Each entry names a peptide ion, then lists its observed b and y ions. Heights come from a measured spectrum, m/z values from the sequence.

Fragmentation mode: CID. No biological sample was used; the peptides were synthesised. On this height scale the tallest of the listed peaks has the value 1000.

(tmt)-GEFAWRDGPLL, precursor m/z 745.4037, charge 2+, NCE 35
287.192,"30" [b1]
342.239,"20" [y3]
399.260,"10" [y4]
416.234,"140" [b2]
488.764,"110" [b6++]
537.790,"20" [y9++]
546.277,"1000" [b7++]
563.303,"90" [b3]
574.788,"50" [b8++]
623.314,"60" [b9++]
634.340,"190" [b4]
670.388,"60" [y6]
679.856,"330" [b10++]
820.419,"110" [b5]
856.468,"80" [y7]
927.505,"90" [y8]
976.520,"20" [b6]
1074.573,"220" [y9]
1091.547,"50" [b7]
1148.569,"10" [b8]
1203.616,"30" [y10]

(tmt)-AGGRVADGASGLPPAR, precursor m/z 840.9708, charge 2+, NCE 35
301.207,"10" [b1]
358.229,"10" [b2]
415.250,"20" [b3]
440.262,"70" [y4]
536.291,"20" [b10++]
553.346,"20" [y5]
564.802,"10" [b11++]
571.351,"30" [b4]
610.367,"20" [y6]
621.344,"20" [b12++]
670.420,"60" [b5]
690.871,"20" [y15++]
697.399,"30" [y7]
718.396,"20" [b14++]
741.457,"60" [b6]
753.915,"50" [b15++]
768.436,"40" [y8]
825.458,"930" [y9]
856.484,"1000" [b7]
940.485,"30" [y10]
984.542,"10" [b9]
1011.522,"30" [y11]
1071.574,"10" [b10]
1110.590,"40" [y12]
1128.596,"20" [b11]
1241.680,"140" [b12]
1506.823,"60" [b15]

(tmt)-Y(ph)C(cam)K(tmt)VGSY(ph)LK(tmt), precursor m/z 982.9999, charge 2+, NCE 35
376.276,"440" [y1]
473.200,"130" [b1]
489.360,"130" [y2]
545.282,"40" [b4++]
617.309,"10" [b6++]
633.231,"60" [b2]
666.888,"20" [y7++]
732.389,"130" [y3]
738.824,"60" [b7++]
746.904,"70" [y8++]
795.366,"60" [b8++]
819.422,"360" [y4]
876.443,"1000" [y5]
975.511,"30" [y6]
990.488,"30" [b3]
1089.557,"890" [b4]
1146.578,"90" [b5]
1332.769,"60" [y7]
1476.640,"100" [b7]
1492.800,"90" [y8]
1589.724,"350" [b8]

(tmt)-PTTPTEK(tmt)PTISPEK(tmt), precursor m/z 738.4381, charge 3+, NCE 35
301.689,"31" [y3++]
376.276,"385" [y1]
428.271,"154" [b2]
500.797,"31" [y7++]
505.318,"92" [y2]
529.318,"385" [b3]
602.371,"723" [y3]
607.363,"938" [b7++]
679.426,"1000" [y8++]
689.403,"1000" [y4]
706.414,"738" [b9++]
727.419,"261" [b5]
743.948,"31" [y9++]
762.956,"662" [b10++]
794.472,"46" [y10++]
802.487,"169" [y5]
806.472,"877" [b11++]
842.998,"569" [y11++]
854.998,"92" [b12++]
856.461,"584" [b6]
893.522,"246" [y12++]
903.535,"154" [y6]
919.519,"446" [b13++]
944.046,"108" [y13++]
1000.588,"754" [y7]
1213.719,"62" [b7]

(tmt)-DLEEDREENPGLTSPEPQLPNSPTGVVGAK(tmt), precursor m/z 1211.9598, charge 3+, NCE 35
345.197,"54" [b1]
376.276,"71" [y1]
447.313,"36" [y2]
458.281,"18" [b2]
504.334,"179" [y3]
587.324,"54" [b3]
603.403,"143" [y4]
623.293,"36" [b8++]
628.364,"107" [y11++]
680.315,"54" [b9++]
684.906,"36" [y12++]
702.471,"36" [y5]
716.366,"71" [b4]
748.935,"18" [y13++]
757.352,"125" [b11++]
759.493,"89" [y6]
797.462,"232" [y14++]
813.894,"143" [b12++]
831.393,"268" [b5]
860.540,"89" [y7]
861.983,"36" [y15++]
864.418,"71" [b13++]
907.934,"196" [b14++]
910.509,"179" [y16++]
954.025,"125" [y17++]
956.460,"36" [b15++]
957.593,"286" [y8]
987.494,"54" [b6]
1004.549,"71" [y18++]
1020.982,"750" [b16++]
1044.625,"196" [y9]
1061.091,"18" [y19++]
1069.508,"54" [b17++]
1089.602,"71" [y20++]
1116.537,"161" [b7]
1133.537,"393" [b18++]
1138.128,"447" [y21++]
1158.668,"1000" [y10]
1190.079,"428" [b19++]
1195.150,"89" [y22++]
1238.606,"125" [b20++]
1245.580,"161" [b8]
1255.721,"964" [y11]
1259.671,"36" [y23++]
1295.627,"125" [b21++]
1324.193,"36" [y24++]
1339.143,"161" [b22++]
1359.623,"357" [b9]
1368.805,"107" [y12]
1387.670,"36" [b23++]
1402.243,"411" [y25++]
1438.193,"18" [b24++]
1456.675,"18" [b10]
1459.756,"89" [y26++]
1496.863,"36" [y13]
1513.697,"36" [b11]
1516.238,"89" [b26++]
1524.278,"54" [y27++]
1565.773,"107" [b27++]
1588.799,"36" [y28++]
1593.916,"268" [y14]
1626.781,"179" [b12]
1629.802,"89" [b29++]
1645.341,"303" [y29++]
1722.959,"18" [y15]
1727.828,"89" [b13]
1814.861,"107" [b14]
1820.011,"89" [y16]
1907.044,"54" [y17]

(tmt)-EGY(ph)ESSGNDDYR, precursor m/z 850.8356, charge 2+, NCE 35
338.182,"1000" [y2]
359.213,"80" [b1]
416.234,"30" [b2]
453.209,"220" [y3]
568.236,"30" [y4]
659.264,"60" [b3]
682.279,"30" [y5]
739.301,"90" [y6]
788.307,"300" [b4]
826.333,"70" [y7]
875.339,"30" [b5]
913.365,"180" [y8]
962.371,"20" [b6]
1019.392,"30" [b7]
1042.407,"30" [y9]
1133.435,"80" [b8]
1248.462,"370" [b9]
1285.437,"20" [y10]
1342.458,"100" [y11]
1363.489,"990" [b10]
1526.552,"70" [b11]

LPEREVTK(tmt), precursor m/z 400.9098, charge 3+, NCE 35
211.144,"28" [b2]
239.165,"56" [y2++]
248.648,"28" [b4++]
313.169,"28" [b5++]
340.187,"28" [b3]
353.221,"14" [y4++]
362.703,"141" [b6++]
376.276,"127" [y1]
413.227,"28" [b7++]
431.271,"42" [y5++]
477.323,"197" [y2]
495.793,"240" [y6++]
496.288,"169" [b4]
544.319,"1000" [y7++]
625.330,"14" [b5]
724.399,"14" [b6]

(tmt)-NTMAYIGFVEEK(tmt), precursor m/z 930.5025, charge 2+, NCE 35
344.213,"100" [b1]
376.276,"310" [y1]
445.261,"180" [b2]
505.318,"290" [y2]
576.301,"330" [b3]
607.337,"30" [y8++]
634.361,"270" [y3]
642.855,"10" [y9++]
647.338,"470" [b4]
708.376,"10" [y10++]
733.429,"230" [y4]
810.402,"1000" [b5]
880.498,"270" [y5]
923.486,"150" [b6]
937.519,"600" [y6]
980.507,"180" [b7]
1050.603,"440" [y7]
1127.576,"210" [b8]
1213.667,"420" [y8]
1226.644,"200" [b9]
1284.704,"350" [y9]
1355.687,"190" [b10]
1415.744,"190" [y10]
1484.729,"190" [b11]
1516.792,"130" [y11]

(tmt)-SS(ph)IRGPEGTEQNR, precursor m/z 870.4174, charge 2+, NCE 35
289.162,"30" [y2]
317.202,"50" [b1]
417.220,"250" [y3]
454.234,"20" [b6++]
465.717,"20" [y8++]
484.201,"40" [b2]
494.228,"20" [y9++]
518.755,"30" [b7++]
546.263,"80" [y4]
547.266,"30" [b8++]
572.279,"50" [y10++]
597.285,"50" [b3]
628.821,"150" [y11++]
647.311,"40" [y5]
662.311,"30" [b10++]
704.332,"1000" [y6]
712.320,"160" [y12++]
726.340,"30" [b11++]
753.386,"390" [b4]
783.362,"150" [b12++]
810.407,"140" [b5]
833.375,"80" [y7]
930.428,"140" [y8]
987.449,"420" [y9]
1036.503,"490" [b7]
1093.524,"20" [b8]
1143.550,"90" [y10]
1256.634,"140" [y11]
1323.614,"140" [b10]
1423.633,"20" [y12]
1451.673,"30" [b11]
1565.716,"60" [b12]

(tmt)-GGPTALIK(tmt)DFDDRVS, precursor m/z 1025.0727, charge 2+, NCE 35
344.213,"50" [b2]
361.219,"260" [y3]
441.266,"20" [b3]
476.246,"580" [y4]
542.314,"60" [b4]
591.273,"30" [y5]
598.892,"20" [b8++]
605.817,"10" [y8++]
613.351,"150" [b5]
656.405,"70" [b9++]
718.901,"20" [y10++]
726.435,"170" [b6]
729.940,"30" [b10++]
738.342,"600" [y6]
754.420,"20" [y11++]
787.453,"190" [b11++]
804.943,"30" [y12++]
839.519,"150" [b7]
844.967,"200" [b12++]
853.369,"190" [y7]
881.980,"60" [y14++]
923.017,"700" [b13++]
972.551,"580" [b14++]
1196.777,"140" [b8]
1210.627,"140" [y8]
1311.804,"1000" [b9]
1323.711,"90" [y9]
1436.795,"70" [y10]
1458.872,"40" [b10]
1507.832,"40" [y11]
1573.899,"770" [b11]
1608.879,"10" [y12]
1688.926,"330" [b12]
1705.932,"50" [y13]
1762.954,"30" [y14]

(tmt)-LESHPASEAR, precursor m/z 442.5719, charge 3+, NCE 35
175.119,"40" [y1]
231.619,"10" [y4++]
246.156,"300" [y2]
315.664,"1000" [y6++]
343.254,"60" [b1]
348.698,"300" [b4++]
375.199,"50" [y3]
384.193,"40" [y7++]
397.224,"60" [b5++]
427.709,"380" [y8++]
432.742,"230" [b6++]
462.231,"270" [y4]
472.297,"320" [b2]
476.258,"20" [b7++]
492.231,"40" [y9++]
533.268,"200" [y5]
540.780,"200" [b8++]
559.329,"200" [b3]
576.298,"20" [b9++]
630.321,"610" [y6]
696.388,"530" [b4]

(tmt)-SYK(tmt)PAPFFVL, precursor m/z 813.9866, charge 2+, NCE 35
317.202,"20" [b1]
480.266,"30" [b2]
503.310,"320" [b5++]
551.837,"40" [b6++]
622.360,"90" [y5]
625.371,"390" [b7++]
698.905,"1000" [b8++]
748.439,"800" [b9++]
790.450,"70" [y7]
837.523,"240" [b3]
934.576,"10" [b4]
1005.613,"290" [b5]
1147.708,"30" [y8]
1249.734,"30" [b7]
1310.771,"20" [y9]
1396.803,"20" [b8]